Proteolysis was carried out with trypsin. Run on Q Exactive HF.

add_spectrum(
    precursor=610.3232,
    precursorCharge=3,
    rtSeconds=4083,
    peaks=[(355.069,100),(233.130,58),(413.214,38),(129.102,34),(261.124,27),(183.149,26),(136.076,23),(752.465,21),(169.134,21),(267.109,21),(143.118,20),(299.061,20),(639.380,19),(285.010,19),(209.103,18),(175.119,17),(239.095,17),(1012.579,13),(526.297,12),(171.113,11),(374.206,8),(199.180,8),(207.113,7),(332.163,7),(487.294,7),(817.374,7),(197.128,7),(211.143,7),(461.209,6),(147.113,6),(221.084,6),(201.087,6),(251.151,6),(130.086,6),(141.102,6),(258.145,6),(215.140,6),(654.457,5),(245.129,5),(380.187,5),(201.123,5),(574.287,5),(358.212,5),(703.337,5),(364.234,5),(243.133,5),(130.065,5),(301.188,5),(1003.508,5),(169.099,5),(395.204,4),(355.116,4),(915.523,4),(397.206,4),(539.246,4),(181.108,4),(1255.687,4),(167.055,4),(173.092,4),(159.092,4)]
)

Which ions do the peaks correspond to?
129.102 = y1-H2O, 130.086 = y1-NH3, 136.076 = Y immonium, 147.113 = y1, 197.128 = b2-CH4SO, 207.113 = y3²⁺, 233.130 = a2, 258.145 = y2-H2O, 261.124 = b2, 332.163 = b3, 364.234 = internal LIH, 374.206 = internal PYI, 395.204 = y3-H2O, 397.206 = b4-CH4SO, 413.214 = y3, 461.209 = b4, 487.294 = internal PYIL, 526.297 = y4, 574.287 = b5, 639.380 = y5, 703.337 = b6, 752.465 = y6, 817.374 = b7, 915.523 = y7, 1012.579 = y8

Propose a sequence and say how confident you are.
1. M(+15.99)IAELENPYILIHEK (prob. 99%)

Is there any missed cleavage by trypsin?
The peptide contains none.